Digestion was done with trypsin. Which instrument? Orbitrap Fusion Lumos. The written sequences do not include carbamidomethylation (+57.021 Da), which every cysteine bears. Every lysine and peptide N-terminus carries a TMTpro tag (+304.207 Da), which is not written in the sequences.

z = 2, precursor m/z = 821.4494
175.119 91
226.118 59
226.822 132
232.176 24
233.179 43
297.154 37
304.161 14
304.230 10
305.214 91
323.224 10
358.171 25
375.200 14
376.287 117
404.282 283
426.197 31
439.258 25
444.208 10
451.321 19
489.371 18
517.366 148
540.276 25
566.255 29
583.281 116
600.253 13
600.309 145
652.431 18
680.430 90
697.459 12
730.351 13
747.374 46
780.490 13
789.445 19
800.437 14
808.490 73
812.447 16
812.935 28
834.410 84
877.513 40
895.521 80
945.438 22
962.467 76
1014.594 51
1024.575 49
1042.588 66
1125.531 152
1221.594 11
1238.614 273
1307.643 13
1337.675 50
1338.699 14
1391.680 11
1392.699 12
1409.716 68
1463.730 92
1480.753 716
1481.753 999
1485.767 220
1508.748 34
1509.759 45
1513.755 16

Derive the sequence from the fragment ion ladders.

The precursor has m/z 821.4494 and charge 2+, which gives a neutral mass of 1640.884 Da.

y series, read from the C-terminus, beginning at water plus a proton (19.018):
y1 175.119: +156.101 = R
y2 304.161: +129.042 = E
y3 375.200: +71.039 = A
y5 600.309: +225.109 = a gap, perhaps P + Q
y6 747.374: +147.065 = F
y7 834.410: +87.036 = S
y8 962.467: +128.057 = Q
y9 1125.531: +163.064 = Y
y10 1238.614: +113.083 = L/I
From: last y ion; to: whole peptide (MH+); difference: 403.28 = V with the terminal +304.21

b ions in order from the N-terminus, measured from a proton (1.007):
b1 404.282: +403.275 = V with the terminal +304.21
b2 517.366: +113.084 = L/I
b3 680.430: +163.064 = Y
b4 808.490: +128.060 = Q
b5 895.521: +87.031 = S
b6 1042.588: +147.067 = F

The steps fix VLYQSF[225.109 Da]AER, where a mass stands for residues that they leave open. L = Leu or Ile.

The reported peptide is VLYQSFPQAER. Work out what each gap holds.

225.109 = PQ (calculated 225.111)
Its calculated mass is 1640.885 Da, and the precursor gives 1640.884.

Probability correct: 99%
Assignments:
y1 175.119
y2 304.161
y3 375.200
y5 600.309
y6 747.374
y7 834.410
y8 962.467
y9 1125.531
y10 1238.614
b1 404.282
b2 517.366
b3 680.430
b4 808.490
b5 895.521
b6 1042.588
y3-17 358.171
y5-17 583.281
y6-17 730.351
y8-17 945.438
y10-17 1221.594
b5-18 877.513
b6-18 1024.575
a1 376.287
a2 489.371
a3 652.431
a4 780.490
a6 1014.594
prec-18^2 812.447
prec-17^2 812.935
internal PQ 226.118
internal PQA 297.154
internal PQAE 426.197
intact tag 305.214